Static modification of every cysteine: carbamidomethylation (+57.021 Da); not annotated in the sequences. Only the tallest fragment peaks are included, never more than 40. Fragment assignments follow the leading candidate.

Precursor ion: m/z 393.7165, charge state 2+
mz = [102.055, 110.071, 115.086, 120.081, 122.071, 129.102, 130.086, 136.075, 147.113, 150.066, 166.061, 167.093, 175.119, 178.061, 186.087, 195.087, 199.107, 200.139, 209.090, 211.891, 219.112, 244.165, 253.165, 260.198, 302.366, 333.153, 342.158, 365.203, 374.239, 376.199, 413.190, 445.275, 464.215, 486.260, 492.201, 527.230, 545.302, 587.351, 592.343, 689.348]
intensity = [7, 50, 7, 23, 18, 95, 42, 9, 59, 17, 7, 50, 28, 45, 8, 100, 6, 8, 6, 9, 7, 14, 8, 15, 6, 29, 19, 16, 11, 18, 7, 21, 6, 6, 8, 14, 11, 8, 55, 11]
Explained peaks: 110.071 (imm. H), 120.081 (imm. F), 129.102 (y1-H2O), 130.086 (y1-NH3), 147.113 (y1), 167.093 (a2), 186.087 (internal AN), 195.087 (b2), 219.112 (internal FA), 260.198 (y2), 333.153 (internal FAN), 342.158 (b3), 365.203 (y6²⁺), 374.239 (y3), 413.190 (b4), 445.275 (y4), 527.230 (b5), 592.343 (y5)
Sequence: GHFANLK
Probability: 99%
Formula: C36H55N11O9
Monoisotopic mass: 785.4184 Da
Explained intensity: 70%
Cleavages seen: 6 of 6
Observed mass: 785.418 Da
Order taken from the database: none

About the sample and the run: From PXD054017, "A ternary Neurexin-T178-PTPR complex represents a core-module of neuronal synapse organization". Organisms in this study: Mus musculus and Rattus norvegicus. The sample: material: brain membrane fraction; treatment: none (input membranes); method: Q Exactive HF-X, HCD top25. Proteolysis was carried out with trypsin. Ion dissociation was performed by HCD.